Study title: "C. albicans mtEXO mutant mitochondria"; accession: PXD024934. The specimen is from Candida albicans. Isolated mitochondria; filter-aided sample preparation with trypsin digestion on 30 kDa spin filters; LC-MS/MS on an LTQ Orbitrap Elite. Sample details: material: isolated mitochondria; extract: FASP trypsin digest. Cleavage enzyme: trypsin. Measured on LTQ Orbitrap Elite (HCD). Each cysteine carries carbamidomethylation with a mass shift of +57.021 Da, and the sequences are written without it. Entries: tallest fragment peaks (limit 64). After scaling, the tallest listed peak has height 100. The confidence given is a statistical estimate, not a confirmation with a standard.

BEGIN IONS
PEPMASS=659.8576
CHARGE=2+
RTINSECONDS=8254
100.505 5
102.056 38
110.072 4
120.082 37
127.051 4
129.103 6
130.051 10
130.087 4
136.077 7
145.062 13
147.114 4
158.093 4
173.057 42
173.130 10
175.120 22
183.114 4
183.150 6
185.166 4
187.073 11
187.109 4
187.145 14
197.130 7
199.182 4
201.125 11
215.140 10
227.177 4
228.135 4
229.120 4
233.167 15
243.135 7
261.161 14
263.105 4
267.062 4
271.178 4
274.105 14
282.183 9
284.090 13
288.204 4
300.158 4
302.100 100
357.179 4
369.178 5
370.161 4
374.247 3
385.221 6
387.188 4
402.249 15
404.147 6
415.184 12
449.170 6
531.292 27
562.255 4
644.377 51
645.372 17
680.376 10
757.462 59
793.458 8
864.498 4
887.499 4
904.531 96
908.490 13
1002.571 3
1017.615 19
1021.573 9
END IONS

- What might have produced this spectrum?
  DGEIFLLENLR
How sure: 99%

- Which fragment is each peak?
  y1 175.120, y2 288.204, y3 402.249, y4 531.292, y5 644.377, y6 757.462, y7 904.531, y8 1017.615, b2 173.057, b3 302.100, b4 415.184, b5 562.255, y1-NH3 158.093, y2-NH3 271.178, y3-NH3 385.221, y7-NH3 887.499, b3-H2O 284.090, a2 145.062, a3 274.105, a4 387.188, GE internal 187.073, LL-CO internal 199.182, EI-CO internal 215.140, LL internal 227.177, NL internal 228.135, IF-CO internal 233.167, EI internal 243.135, IF internal 261.161, GEI internal 300.158, LEN internal 357.179, IFL internal 374.247, imm E 102.056, imm F 120.082

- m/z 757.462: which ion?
  At m/z 757.462: y6, corresponding to the last 6 residues (LLENLR), charge 1+.